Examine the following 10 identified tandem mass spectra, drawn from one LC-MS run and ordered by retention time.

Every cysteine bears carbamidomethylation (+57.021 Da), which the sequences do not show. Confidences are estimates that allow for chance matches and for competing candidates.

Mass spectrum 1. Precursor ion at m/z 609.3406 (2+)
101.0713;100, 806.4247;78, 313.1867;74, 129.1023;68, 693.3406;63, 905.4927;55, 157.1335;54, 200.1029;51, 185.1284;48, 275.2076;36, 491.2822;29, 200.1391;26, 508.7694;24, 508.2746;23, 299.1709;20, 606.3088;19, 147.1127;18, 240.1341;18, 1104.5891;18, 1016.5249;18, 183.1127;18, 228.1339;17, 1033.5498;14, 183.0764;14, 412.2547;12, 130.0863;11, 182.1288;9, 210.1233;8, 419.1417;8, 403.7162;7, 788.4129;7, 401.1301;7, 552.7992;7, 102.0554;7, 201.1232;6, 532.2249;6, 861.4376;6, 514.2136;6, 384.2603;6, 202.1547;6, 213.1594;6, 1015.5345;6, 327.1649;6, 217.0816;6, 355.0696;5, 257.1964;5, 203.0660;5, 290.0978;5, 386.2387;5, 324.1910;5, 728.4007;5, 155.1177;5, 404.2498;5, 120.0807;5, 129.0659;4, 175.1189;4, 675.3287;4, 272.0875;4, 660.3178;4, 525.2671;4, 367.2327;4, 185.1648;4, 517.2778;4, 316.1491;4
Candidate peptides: {"IAQVLSDSEKK": "almost certain, 99%"}
Peaks accounted for: 101.0713 = Imm-Q; 806.4247 = y7+; 313.1867 = b3+; 129.1023 = y1-H2O+; 693.3406 = y6+; 905.4927 = y8+; 157.1335 = a2+; 200.1029 = internal-AQ; 185.1284 = b2+; 275.2076 = y2+; 491.2822 = y4+; 200.1391 = internal-QV-CO; 508.7694 = y9-NH3++; 508.2746 = y9-H2O++; 299.1709 = internal-AQV; 606.3088 = y5+; 147.1127 = y1+; 1104.5891 = y10+; 1016.5249 = y9-NH3+; 183.1127 = internal-LS-H2O; 228.1339 = internal-QV; 1033.5498 = y9+; 412.2547 = b4+; 130.0863 = y1-NH3+; 419.1417 = internal-SDSE; 403.7162 = y7++; 788.4129 = y7-H2O+; 552.7992 = y10++; 102.0554 = Imm-E; 201.1232 = internal-LS; 384.2603 = a4+; 213.1594 = internal-VL; 1015.5345 = y9-H2O+; 217.0816 = internal-SE; 257.1964 = y2-H2O+; 203.0660 = internal-SD; 290.0978 = internal-SDS; 386.2387 = y3-H2O+; 404.2498 = y3+; 675.3287 = y6-H2O+; 272.0875 = internal-SDS-H2O; 185.1648 = internal-VL-CO; 517.2778 = y9++; 316.1491 = internal-LSD

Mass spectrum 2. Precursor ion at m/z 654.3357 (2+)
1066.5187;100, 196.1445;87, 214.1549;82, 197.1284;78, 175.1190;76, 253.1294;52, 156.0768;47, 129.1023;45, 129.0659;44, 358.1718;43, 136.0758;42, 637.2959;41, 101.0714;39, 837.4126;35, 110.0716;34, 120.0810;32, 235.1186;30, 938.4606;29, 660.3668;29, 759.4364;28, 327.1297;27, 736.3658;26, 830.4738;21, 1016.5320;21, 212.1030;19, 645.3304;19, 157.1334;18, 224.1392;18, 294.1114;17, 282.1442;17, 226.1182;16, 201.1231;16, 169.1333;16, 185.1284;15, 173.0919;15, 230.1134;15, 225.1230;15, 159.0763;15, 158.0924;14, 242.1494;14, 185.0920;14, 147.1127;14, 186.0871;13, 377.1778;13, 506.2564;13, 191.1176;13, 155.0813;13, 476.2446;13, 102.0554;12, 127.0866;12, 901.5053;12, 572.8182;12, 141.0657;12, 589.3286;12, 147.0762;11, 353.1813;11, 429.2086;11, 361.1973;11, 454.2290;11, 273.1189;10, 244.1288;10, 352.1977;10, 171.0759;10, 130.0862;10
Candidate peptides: {"QIGATTVMTTER": "almost certain, 99%"}
Peaks accounted for: 1066.5187 = y10+; 214.1549 = a2+; 175.1190 = y1+; 637.2959 = y5+; 101.0714 = a1+; 837.4126 = y7+; 938.4606 = y8+; 736.3658 = y6+; 212.1030 = internal-GAT-H2O; 645.3304 = parent-H2O++; 224.1392 = b2-H2O+; 282.1442 = b3-NH3+; 230.1134 = internal-GAT; 225.1230 = b2-NH3+; 158.0924 = y1-NH3+; 242.1494 = b2+; 506.2564 = y4+; 102.0554 = Imm-E; 353.1813 = b4-NH3+; 454.2290 = b5-NH3+; 352.1977 = b4-H2O+

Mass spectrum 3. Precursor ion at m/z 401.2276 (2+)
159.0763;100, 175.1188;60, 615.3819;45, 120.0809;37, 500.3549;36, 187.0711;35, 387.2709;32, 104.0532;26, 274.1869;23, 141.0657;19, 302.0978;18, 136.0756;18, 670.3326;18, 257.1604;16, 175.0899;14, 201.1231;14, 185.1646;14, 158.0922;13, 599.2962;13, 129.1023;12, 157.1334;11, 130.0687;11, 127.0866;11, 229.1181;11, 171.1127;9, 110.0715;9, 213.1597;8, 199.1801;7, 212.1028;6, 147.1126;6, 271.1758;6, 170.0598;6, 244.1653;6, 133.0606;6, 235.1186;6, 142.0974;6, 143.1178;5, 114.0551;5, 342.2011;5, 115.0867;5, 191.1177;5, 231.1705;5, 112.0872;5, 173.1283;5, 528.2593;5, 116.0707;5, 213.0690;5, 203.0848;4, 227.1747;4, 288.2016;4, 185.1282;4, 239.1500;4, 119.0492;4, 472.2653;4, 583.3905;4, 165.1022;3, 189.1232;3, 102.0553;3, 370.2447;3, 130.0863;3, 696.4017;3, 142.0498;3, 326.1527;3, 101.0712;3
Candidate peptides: {"DADLIVR": "almost certain, 99%"}
Peaks accounted for: 159.0763 = a2+; 175.1188 = y1+; 615.3819 = y5+; 500.3549 = y4+; 187.0711 = b2+; 387.2709 = y3+; 274.1869 = y2+; 302.0978 = b3+; 257.1604 = y2-NH3+; 201.1231 = internal-DL-CO; 185.1646 = internal-IV-CO; 158.0922 = y1-NH3+; 229.1181 = internal-DL; 213.1597 = internal-IV; 199.1801 = internal-LI-CO; 342.2011 = internal-DLI; 112.0872 = Imm-R-NH3; 227.1747 = internal-LI; 370.2447 = y3-NH3+

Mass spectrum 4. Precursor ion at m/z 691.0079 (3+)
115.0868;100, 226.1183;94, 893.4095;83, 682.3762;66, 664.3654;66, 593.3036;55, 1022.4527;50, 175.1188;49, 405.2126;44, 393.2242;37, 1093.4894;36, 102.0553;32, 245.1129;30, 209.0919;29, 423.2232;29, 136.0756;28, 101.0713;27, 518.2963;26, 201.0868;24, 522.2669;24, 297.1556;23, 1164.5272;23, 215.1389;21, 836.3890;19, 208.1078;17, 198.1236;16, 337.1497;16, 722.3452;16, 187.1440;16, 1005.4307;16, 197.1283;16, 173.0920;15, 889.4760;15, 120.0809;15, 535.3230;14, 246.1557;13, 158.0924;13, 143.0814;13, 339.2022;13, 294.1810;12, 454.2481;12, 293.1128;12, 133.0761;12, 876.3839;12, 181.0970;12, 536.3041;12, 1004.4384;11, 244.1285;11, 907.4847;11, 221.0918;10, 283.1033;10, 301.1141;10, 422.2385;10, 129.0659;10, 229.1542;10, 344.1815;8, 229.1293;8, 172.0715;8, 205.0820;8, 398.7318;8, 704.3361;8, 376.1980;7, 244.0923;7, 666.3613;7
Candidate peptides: {"QPITLEPQAAEGNEAEFAR": "almost certain, 99%"}
Peaks accounted for: 115.0868 = internal-AA-CO; 226.1183 = b2+; 893.4095 = y8+; 682.3762 = b6+; 664.3654 = b6-H2O+; 593.3036 = y5+; 1022.4527 = y9+; 175.1188 = y1+; 393.2242 = y3+; 1093.4894 = y10+; 102.0553 = Imm-E; 209.0919 = b2-NH3+; 423.2232 = b4-NH3+; 101.0713 = a1+; 201.0868 = internal-AE; 522.2669 = y4+; 297.1556 = y5++; 1164.5272 = y11+; 215.1389 = internal-IT; 836.3890 = y7+; 208.1078 = b2-H2O+; 198.1236 = a2+; 722.3452 = y6+; 187.1440 = internal-IT-CO; 1005.4307 = y9-NH3+; 197.1283 = internal-IT-H2O; 173.0920 = internal-AE-CO; 889.4760 = b8-H2O+; 120.0809 = Imm-F; 535.3230 = b5-H2O+; 246.1557 = y2+; 158.0924 = y1-NH3+; 143.0814 = internal-AA; 339.2022 = b3+; 876.3839 = y8-NH3+; 536.3041 = b5-NH3+; 1004.4384 = y9-H2O+; 907.4847 = b8+; 283.1033 = internal-EGN-H2O; 301.1141 = internal-EGN; 422.2385 = b4-H2O+; 344.1815 = internal-TLE; 229.1293 = y2-NH3+; 172.0715 = internal-GN; 704.3361 = y6-H2O+; 376.1980 = y3-NH3+; 244.0923 = internal-NE

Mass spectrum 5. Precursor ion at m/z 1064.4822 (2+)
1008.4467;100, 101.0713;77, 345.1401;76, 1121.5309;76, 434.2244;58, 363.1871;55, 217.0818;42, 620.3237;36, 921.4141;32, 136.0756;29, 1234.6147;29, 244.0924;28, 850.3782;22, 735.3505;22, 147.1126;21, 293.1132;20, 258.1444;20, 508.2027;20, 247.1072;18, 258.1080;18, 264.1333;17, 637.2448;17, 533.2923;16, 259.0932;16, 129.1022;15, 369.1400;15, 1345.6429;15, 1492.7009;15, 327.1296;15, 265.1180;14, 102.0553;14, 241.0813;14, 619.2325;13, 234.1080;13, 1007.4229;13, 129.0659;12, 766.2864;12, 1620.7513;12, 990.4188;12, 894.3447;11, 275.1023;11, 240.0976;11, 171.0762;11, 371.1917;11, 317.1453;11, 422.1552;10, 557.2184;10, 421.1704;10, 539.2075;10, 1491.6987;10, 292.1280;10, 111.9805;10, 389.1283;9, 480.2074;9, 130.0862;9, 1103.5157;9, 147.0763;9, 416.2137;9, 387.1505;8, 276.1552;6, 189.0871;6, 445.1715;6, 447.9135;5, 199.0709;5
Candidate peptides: {"TDQYEEQLLSADDSVASEK": "almost certain, 99%"}
Peaks accounted for: 1008.4467 = y10+; 101.0713 = Imm-Q; 345.1401 = b3+; 1121.5309 = y11+; 434.2244 = y4+; 363.1871 = y3+; 217.0818 = b2+; 620.3237 = y6+; 921.4141 = y9+; 136.0756 = Imm-Y; 1234.6147 = y12+; 244.0924 = internal-DQ; 850.3782 = y8+; 735.3505 = y7+; 147.1126 = y1+; 293.1132 = internal-YE; 258.1444 = y2-H2O+; 508.2027 = b4+; 258.1080 = internal-EQ; 264.1333 = internal-QY-CO; 637.2448 = b5+; 533.2923 = y5+; 259.0932 = internal-EE; 129.1022 = y1-H2O+; 369.1400 = internal-EEQ-H2O; 1345.6429 = y13-NH3+; 327.1296 = b3-H2O+; 265.1180 = internal-YE-CO; 102.0553 = Imm-E; 241.0813 = internal-EE-H2O; 619.2325 = b5-H2O+; 1007.4229 = b8+; 766.2864 = b6+; 1620.7513 = y15+; 894.3447 = b7+; 275.1023 = internal-YE-H2O; 240.0976 = internal-EQ-H2O; 371.1917 = internal-EQL; 317.1453 = a3+; 422.1552 = internal-YEE; 421.1704 = internal-QYE; 292.1280 = internal-QY; 389.1283 = internal-SADD; 480.2074 = a4+; 130.0862 = y1-NH3+; 1103.5157 = y11-H2O+; 416.2137 = y4-H2O+; 387.1505 = internal-EEQ; 276.1552 = y2+; 189.0871 = a2+; 199.0709 = b2-H2O+

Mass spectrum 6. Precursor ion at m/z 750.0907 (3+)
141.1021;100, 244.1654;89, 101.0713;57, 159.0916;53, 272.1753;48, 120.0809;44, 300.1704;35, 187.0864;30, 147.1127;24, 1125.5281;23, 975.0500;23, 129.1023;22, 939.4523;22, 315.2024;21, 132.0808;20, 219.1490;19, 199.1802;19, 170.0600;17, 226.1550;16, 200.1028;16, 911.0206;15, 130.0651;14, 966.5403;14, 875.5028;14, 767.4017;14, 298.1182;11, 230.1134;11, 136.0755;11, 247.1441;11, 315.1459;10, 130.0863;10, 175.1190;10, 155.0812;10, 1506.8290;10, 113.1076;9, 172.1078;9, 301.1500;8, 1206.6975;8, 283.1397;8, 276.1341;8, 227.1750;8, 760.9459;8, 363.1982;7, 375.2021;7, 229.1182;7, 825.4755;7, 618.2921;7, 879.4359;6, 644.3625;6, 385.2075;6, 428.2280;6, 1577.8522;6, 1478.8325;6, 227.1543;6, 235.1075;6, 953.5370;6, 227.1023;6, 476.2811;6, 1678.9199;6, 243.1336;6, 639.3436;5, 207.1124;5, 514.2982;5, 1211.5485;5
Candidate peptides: {"LWQATQANLLRPLTQAQAPK": "highly likely, 85%"}
Peaks accounted for: 244.1654 = y2+; 101.0713 = Imm-Q; 159.0916 = Imm-W; 272.1753 = a2+; 300.1704 = b2+; 147.1127 = y1+; 975.0500 = y18++; 129.1023 = y1-H2O+; 315.2024 = y3+; 226.1550 = y2-H2O+; 911.0206 = y17++; 966.5403 = y18-NH3++; 875.5028 = y16++; 130.0863 = y1-NH3+; 301.1500 = internal-QAT; 283.1397 = internal-QAT-H2O; 760.9459 = y14++; 363.1982 = y7-H2O++; 428.2280 = b3+; 953.5370 = y9+; 639.3436 = internal-PLTQAQ; 514.2982 = y5+

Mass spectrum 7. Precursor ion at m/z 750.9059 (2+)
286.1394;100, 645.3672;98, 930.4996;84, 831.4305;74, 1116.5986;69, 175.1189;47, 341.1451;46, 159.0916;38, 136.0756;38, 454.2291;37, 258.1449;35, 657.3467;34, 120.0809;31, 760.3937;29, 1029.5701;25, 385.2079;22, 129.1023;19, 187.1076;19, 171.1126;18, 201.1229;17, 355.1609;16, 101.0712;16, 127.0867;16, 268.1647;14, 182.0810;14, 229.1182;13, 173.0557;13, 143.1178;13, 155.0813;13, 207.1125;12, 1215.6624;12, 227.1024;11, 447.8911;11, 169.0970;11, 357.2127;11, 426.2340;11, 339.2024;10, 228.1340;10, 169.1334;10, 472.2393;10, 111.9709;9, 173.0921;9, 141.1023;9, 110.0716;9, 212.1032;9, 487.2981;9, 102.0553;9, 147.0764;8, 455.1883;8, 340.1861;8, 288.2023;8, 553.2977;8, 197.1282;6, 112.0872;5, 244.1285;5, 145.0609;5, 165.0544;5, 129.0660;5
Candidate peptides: {"DGLVSVVADGTGAALR": "almost certain, 99%"}
Peaks accounted for: 286.1394 = b3+; 645.3672 = y7+; 930.4996 = y10+; 831.4305 = y9+; 1116.5986 = y12+; 175.1189 = y1+; 454.2291 = b5-H2O+; 258.1449 = a3+; 760.3937 = y8+; 1029.5701 = y11+; 385.2079 = b4+; 187.1076 = internal-VS; 171.1126 = internal-GL; 101.0712 = internal-GA-CO; 173.0557 = b2+; 143.1178 = internal-GL-CO; 1215.6624 = y13+; 169.0970 = internal-VS-H2O; 357.2127 = a4+; 472.2393 = b5+; 487.2981 = y5+; 288.2023 = y2+; 553.2977 = b6-H2O+; 112.0872 = Imm-R-NH3; 145.0609 = a2+; 129.0660 = internal-GA

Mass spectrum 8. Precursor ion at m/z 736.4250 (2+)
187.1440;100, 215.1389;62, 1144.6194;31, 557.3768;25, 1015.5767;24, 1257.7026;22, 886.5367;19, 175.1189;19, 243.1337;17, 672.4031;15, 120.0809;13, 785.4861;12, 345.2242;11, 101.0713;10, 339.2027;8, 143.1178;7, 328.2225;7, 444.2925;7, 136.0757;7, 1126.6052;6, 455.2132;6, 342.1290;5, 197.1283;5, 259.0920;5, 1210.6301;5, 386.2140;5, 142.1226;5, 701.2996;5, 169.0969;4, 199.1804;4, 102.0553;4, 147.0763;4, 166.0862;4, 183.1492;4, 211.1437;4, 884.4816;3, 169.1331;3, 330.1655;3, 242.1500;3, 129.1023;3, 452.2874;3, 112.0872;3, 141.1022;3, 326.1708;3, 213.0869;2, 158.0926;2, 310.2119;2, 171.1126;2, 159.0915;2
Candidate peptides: {"TIIEETIDLVGLR": "almost certain, 99%"}
Peaks accounted for: 187.1440 = a2+; 215.1389 = b2+; 1144.6194 = y10+; 557.3768 = y5+; 1015.5767 = y9+; 1257.7026 = y11+; 886.5367 = y8+; 175.1189 = y1+; 243.1337 = internal-IE; 672.4031 = y6+; 785.4861 = y7+; 345.2242 = y3+; 143.1178 = internal-GL-CO; 328.2225 = b3+; 444.2925 = y4+; 1126.6052 = y10-H2O+; 197.1283 = b2-H2O+; 259.0920 = internal-EE; 102.0553 = Imm-E; 330.1655 = internal-TID; 112.0872 = Imm-R-NH3; 158.0926 = y1-NH3+; 310.2119 = b3-H2O+; 171.1126 = internal-GL

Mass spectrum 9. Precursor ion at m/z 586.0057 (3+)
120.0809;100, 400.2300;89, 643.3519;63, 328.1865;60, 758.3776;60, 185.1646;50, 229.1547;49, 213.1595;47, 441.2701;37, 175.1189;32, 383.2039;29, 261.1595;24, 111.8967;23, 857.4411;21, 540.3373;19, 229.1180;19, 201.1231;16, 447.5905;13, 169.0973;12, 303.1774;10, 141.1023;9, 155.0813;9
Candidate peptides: {"IVDLVLFVVDGSVPAGR": "almost certain, 99%"}
Peaks accounted for: 120.0809 = Imm-F; 400.2300 = y4+; 643.3519 = y7+; 328.1865 = b3+; 758.3776 = y8+; 185.1646 = a2+; 213.1595 = b2+; 441.2701 = b4+; 175.1189 = y1+; 383.2039 = y4-NH3+; 261.1595 = internal-LF; 857.4411 = y9+; 540.3373 = b5+; 229.1180 = internal-DL; 201.1231 = internal-DL-CO; 169.0973 = internal-PA; 303.1774 = y3+; 141.1023 = internal-PA-CO

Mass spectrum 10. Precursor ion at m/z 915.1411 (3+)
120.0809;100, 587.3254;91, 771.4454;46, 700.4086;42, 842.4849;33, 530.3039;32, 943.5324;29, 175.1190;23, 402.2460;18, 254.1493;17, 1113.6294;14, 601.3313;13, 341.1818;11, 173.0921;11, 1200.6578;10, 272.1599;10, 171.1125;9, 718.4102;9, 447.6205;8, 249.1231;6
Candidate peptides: {"LGTVTFVESSGGGGFFSGLTAALGGAGAVR": "highly likely, 90%"}
Peaks accounted for: 120.0809 = Imm-F; 587.3254 = y7+; 771.4454 = y9+; 700.4086 = y8+; 842.4849 = y10+; 530.3039 = y6+; 943.5324 = y11+; 175.1190 = y1+; 402.2460 = y4+; 254.1493 = b3-H2O+; 1113.6294 = y13+; 601.3313 = b6-H2O+; 173.0921 = internal-TA; 1200.6578 = y14+; 272.1599 = b3+; 171.1125 = b2+; 718.4102 = b7+; 249.1231 = internal-TF

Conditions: Sample: Synechococcus elongatus PCC 7942 = FACHB-805. The study examines how thylakoid membranes and photosynthetic complexes are formed in the cyanobacterium Synechococcus elongatus PCC 7942. Thylakoid biogenesis was modulated by light: cultures were grown 14 days under growth light or high light, then the high-light culture was moved to low light for 5 days. Thylakoid membrane proteomes were compared across these stages by label-free quantification. Conditions of this sample: strain: PCC 7942; material: isolated thylakoid membranes; genotype: wild type; medium: BG11; treatment: growth light (40 µmol photons m-2 s-1); time: 14 days. Enzyme: trypsin. MS instrument: Q Exactive.